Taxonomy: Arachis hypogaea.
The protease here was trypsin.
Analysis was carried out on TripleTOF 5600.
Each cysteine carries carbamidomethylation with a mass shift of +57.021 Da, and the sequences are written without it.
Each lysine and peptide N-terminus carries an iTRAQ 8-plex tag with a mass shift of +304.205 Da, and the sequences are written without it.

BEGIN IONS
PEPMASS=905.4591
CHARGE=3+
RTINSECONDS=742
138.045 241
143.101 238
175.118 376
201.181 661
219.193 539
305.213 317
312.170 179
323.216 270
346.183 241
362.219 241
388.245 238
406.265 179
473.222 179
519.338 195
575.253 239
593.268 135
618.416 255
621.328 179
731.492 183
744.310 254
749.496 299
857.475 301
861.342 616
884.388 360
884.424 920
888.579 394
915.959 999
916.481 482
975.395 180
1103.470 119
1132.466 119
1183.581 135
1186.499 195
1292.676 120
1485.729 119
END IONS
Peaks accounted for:
ion	m/z
y1	175.118
whole tag	305.213
y4	346.183
b1	406.265
y7	575.253
y11	861.342
b5	884.424
y17(2+)	915.959
y13	1103.470
y14-18	1186.499
Proposed peptide: TTFDDPPKTEIGGGDGGDGGGR (fairly confident)
PTMs: only the fixed ones
Theoretical neutral mass: 2713.3405 Da
Precursor error: +5.5 ppm
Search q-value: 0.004
Precursor neutral mass: 2713.355 Da